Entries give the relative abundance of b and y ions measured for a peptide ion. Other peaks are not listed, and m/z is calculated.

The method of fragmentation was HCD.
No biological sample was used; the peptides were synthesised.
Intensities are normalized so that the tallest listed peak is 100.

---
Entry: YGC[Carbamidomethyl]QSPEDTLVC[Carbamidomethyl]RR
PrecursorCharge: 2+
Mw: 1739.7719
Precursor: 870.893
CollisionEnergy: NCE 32
peaks:
- [175.119, 47, "y1"]
- [221.092, 10, "b2"]
- [381.123, 47, "b3"]
- [460.243, 7, "y7++"]
- [509.181, 17, "b4"]
- [573.290, 58, "y9++"]
- [596.213, 26, "b5"]
- [616.806, 24, "y10++"]
- [680.836, 8, "y11++"]
- [760.851, 22, "y12++"]
- [789.362, 21, "y13++"]
- [804.451, 100, "y6"]
- [919.478, 9, "y7"]
- [937.336, 35, "b8"]
- [1038.383, 7, "b9"]
- [1145.573, 8, "y9"]
- [1232.605, 6, "y10"]
- [1566.667, 15, "b13"]

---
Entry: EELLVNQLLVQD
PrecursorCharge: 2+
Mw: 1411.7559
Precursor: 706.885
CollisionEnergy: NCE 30
peaks:
- [134.045, 12, "y1"]
- [259.092, 35, "b2"]
- [262.103, 100, "y2"]
- [361.172, 26, "y3"]
- [372.177, 40, "b3"]
- [485.261, 25, "b4"]
- [584.329, 14, "b5"]
- [587.340, 9, "y5"]
- [826.430, 37, "b7"]
- [939.515, 31, "b8"]
- [1052.599, 19, "b9"]

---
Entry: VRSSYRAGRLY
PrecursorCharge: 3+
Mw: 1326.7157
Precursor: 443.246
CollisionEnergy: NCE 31
peaks:
- [182.081, 100, "y1"]
- [256.177, 8, "b2"]
- [290.166, 3, "y5++"]
- [295.165, 9, "y2"]
- [297.156, 2, "b5++"]
- [343.209, 2, "b3"]
- [368.217, 4, "y6++"]
- [375.206, 31, "b6++"]
- [410.725, 3, "b7++"]
- [430.241, 25, "b4"]
- [439.236, 7, "b8++"]
- [449.748, 5, "y7++"]
- [493.264, 10, "y8++"]
- [508.288, 28, "y4"]
- [517.286, 13, "b9++"]
- [536.780, 86, "y9++"]
- [573.828, 9, "b10++"]
- [579.325, 48, "y5"]
- [593.304, 15, "b5"]